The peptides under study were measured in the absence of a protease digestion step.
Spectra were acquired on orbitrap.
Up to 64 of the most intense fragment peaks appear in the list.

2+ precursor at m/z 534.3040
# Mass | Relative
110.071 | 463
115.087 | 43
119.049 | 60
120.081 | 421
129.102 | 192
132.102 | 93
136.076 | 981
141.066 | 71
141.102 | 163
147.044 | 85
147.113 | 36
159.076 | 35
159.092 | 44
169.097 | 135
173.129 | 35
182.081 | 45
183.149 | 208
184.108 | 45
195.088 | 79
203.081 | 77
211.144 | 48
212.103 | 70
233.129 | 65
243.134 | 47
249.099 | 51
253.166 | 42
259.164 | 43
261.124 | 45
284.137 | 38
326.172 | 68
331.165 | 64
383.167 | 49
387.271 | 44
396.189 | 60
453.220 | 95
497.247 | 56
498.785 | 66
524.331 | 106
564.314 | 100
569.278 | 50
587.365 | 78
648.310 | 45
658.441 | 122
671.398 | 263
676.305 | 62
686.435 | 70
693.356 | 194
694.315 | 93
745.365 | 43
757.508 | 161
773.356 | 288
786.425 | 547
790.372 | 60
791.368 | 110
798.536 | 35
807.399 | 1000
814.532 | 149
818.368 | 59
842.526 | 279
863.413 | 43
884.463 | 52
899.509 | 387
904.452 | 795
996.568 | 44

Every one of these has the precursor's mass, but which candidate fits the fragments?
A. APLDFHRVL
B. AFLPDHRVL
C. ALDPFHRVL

A. Count of matched b and y ions: 9 for A, 5 for B and 6 for C.

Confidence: 0.99
Assignments:
110.071 → imm. H
120.081 → imm. F
132.102 → y1
141.102 → a2
169.097 → b2
326.172 → internal PLD
387.271 → y3
498.785 → y8++
524.331 → y4
671.398 → y5
786.425 → y6
899.509 → y7
996.568 → y8